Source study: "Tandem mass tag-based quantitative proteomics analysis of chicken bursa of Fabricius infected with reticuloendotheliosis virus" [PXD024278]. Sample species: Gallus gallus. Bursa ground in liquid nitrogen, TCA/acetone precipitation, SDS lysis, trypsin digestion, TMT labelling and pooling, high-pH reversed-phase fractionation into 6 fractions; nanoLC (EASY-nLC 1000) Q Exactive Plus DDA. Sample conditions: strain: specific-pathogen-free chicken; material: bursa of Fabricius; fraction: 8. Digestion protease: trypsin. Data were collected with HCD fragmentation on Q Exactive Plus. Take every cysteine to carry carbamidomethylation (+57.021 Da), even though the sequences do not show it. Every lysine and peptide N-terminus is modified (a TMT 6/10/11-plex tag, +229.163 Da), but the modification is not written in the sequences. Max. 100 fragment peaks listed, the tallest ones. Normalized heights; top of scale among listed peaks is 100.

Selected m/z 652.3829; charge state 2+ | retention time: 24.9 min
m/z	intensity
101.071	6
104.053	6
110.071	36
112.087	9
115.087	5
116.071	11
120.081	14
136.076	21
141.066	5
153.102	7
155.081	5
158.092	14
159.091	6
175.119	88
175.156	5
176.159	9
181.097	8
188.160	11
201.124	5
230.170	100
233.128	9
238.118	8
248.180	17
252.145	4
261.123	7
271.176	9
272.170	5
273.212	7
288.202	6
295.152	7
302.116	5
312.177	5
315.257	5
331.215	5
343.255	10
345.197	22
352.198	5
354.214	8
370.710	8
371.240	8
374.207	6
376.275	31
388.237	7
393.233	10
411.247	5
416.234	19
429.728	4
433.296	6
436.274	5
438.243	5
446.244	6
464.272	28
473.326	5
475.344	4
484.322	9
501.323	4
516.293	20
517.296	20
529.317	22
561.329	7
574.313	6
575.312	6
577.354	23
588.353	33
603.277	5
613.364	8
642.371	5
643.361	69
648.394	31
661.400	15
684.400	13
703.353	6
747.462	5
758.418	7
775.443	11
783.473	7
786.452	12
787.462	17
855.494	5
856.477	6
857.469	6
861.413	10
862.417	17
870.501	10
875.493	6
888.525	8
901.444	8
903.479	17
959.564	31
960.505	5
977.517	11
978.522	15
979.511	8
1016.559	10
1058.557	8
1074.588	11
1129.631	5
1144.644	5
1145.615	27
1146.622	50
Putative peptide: DAINPYLLR
Probability correct: 0.99
Modified residues: only the fixed ones
Chemical formula: C57[13C]4H99N14[15N]O16
Calculated monoisotopic mass: 1302.7499 Da
Explained intensity: 38%
Cleavages seen: 7 of 8
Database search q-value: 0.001
Peak labels: immonium R-NH3 112.087, immonium Y 136.076, y1-NH3 158.092, y1 175.119, whole tag 230.170, y2-NH3 271.176, y2 288.202, b1 345.197, int(PYL) 374.207, a2 388.237, b2 416.234, a3 501.323, b3 529.317, b4 643.361, y5 661.400, y6-NH3 758.418, y6 775.443, y7 888.525, b6 903.479, y8 959.564, b7 1016.559, b8 1129.631